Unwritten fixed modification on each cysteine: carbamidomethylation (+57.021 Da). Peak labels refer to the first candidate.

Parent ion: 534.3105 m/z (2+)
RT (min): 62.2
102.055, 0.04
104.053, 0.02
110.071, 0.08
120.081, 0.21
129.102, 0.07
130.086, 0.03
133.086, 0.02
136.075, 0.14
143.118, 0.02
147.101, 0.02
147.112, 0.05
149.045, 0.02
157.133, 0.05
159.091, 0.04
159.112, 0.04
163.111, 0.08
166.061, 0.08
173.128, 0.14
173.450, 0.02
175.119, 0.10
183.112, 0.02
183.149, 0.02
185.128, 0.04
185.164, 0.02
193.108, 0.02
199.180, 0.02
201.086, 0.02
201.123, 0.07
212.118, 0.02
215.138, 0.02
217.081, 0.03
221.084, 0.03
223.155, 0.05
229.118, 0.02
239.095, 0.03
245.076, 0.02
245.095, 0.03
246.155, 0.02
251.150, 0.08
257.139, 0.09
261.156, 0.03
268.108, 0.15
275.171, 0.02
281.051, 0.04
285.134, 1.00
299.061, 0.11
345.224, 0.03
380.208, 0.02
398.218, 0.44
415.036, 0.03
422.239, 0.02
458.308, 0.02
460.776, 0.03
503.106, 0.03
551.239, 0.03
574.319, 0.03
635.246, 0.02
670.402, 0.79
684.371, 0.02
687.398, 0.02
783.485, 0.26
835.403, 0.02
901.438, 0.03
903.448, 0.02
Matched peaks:
y1 +R 175.119
y5 670.402
y6 +I 783.485
y7^2 +H 460.776
b2 +FH 285.134
b3 +I 398.218
b3-H2O 380.208
a2 257.139
internal HI-CO 223.155
internal HI 251.150
immonium H 110.071
immonium F 120.081
immonium W 159.091
Leading candidate: FHIPLWVR (prob. 95%)
PTMs: none | Elemental formula: C54H78N14O9 | Mass error: -1.1 ppm | Matched intensity: 62% | Backbone bonds with an ion: 4 of 7 | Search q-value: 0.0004 | Protein's organism: Escherichia coli | Observed mass: 1066.606 Da

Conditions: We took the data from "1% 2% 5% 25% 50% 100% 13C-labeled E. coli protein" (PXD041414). Organism of origin: Escherichia coli. Recorded for this sample: material: cells; medium: M9 minimal medium with glucose; extract: TCA-acetone protein extract, FASP tryptic digest; treatment: 13C-glucose labelling; dose: 5% 13C atom abundance. Protein cleavage by trypsin. How were the spectra acquired? On Orbitrap Fusion, using HCD.